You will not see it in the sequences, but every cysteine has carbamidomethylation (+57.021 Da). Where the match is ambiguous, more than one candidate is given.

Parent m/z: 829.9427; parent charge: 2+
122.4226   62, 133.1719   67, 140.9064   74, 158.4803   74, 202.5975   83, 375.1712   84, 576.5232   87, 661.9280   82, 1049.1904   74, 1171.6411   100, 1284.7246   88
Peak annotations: 1171.6411 y10 | 1284.7246 y11 | 375.1712 b3
Top candidate: M[Oxidation]NLIAILEQEEIAR [60%]
Observed mass: 1657.871 Da

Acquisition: Species listed for the study: Pseudomonas aeruginosa and Achromobacter xylosoxidans. Digestion: trypsin. Acquisition was done on Q Exactive HF.